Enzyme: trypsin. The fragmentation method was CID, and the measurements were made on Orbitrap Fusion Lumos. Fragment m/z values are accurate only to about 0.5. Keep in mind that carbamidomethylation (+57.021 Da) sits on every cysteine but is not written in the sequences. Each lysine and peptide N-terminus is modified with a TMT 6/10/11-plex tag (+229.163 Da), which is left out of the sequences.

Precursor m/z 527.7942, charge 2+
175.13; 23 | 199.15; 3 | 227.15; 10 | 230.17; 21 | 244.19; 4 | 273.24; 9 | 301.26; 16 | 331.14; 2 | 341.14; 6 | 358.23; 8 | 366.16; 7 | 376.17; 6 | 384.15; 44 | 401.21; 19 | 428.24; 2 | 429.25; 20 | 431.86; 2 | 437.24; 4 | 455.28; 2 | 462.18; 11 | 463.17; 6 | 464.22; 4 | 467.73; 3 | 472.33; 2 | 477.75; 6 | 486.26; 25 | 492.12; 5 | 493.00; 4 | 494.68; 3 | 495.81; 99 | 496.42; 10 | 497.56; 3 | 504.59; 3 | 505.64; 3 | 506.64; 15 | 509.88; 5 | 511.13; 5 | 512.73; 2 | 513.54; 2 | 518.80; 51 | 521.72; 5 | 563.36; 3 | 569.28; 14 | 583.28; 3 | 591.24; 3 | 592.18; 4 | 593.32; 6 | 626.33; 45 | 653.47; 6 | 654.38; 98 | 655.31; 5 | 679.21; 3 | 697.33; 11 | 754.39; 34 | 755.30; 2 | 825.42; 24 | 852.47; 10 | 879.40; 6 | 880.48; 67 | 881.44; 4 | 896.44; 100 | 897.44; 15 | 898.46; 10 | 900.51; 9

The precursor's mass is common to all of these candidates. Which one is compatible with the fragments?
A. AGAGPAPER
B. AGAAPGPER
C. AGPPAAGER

A, sequence AGAGPAPER.

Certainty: 99%
Fragment assignments: 654.38 b6, 880.48 b8, 518.80 prec-H2O 2+, 626.33 y6, 384.15 y3-NH3, 754.39 y8, 486.26 b4, 175.13 y1, 429.25 b3, 401.21 y3, 301.26 b1, 569.28 y5, 697.33 y7, 852.47 a8, 273.24 a1, 358.23 b2, 655.31 b6 iso1, 881.44 b8 iso1, 583.28 b5, 755.30 y8 iso1, 472.33 y4, 455.28 y4-NH3